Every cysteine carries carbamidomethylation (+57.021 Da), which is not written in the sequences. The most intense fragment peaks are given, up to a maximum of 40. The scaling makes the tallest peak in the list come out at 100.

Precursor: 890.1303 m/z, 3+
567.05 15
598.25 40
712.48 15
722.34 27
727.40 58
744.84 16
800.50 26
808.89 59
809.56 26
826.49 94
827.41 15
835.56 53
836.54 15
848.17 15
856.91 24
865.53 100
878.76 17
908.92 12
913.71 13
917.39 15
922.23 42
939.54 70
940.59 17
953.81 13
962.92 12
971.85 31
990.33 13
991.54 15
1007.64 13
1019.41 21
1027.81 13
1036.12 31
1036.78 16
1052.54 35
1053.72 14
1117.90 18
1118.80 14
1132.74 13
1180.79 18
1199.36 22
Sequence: LPER(+10)SELPAEINEQLIVEYYSR(+10), very strong
Molecular formula: C106[13C]12H186N22[15N]8O39
Explained intensity: 76%
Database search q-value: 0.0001
Species: Staphylococcus aureus
Measured neutral mass: 2667.369 Da
Assigned peaks: b10++ = 567.05, y4 = 598.25, y11++ = 712.48, b6 = 722.34, y5 = 727.40, b13++ = 744.84, b14++ = 808.89, y6 = 826.49, y6 isotope = 827.41, b7 = 835.56, b7 isotope = 836.54, b15++ = 865.53, y15++ = 917.39, b16++ = 922.23, y7 = 939.54, y7 isotope = 940.59, b17++ = 971.85, b18++ = 1036.12, y8 = 1052.54, y8 isotope = 1053.72, b19++ = 1117.90, b10 = 1132.74, y9 = 1180.79, b20++ = 1199.36

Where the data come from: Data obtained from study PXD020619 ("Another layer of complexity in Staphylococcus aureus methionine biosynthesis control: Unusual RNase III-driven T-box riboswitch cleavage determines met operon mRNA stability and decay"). Sampled organism(s): Staphylococcus aureus subsp. aureus str. Newman. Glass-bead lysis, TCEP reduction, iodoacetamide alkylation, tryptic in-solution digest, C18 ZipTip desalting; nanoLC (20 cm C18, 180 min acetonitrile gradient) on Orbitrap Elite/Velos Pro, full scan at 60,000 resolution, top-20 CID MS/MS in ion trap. Proteins were digested with trypsin. The fragments were produced by CID. Fragment tolerance: 0.5 m/z.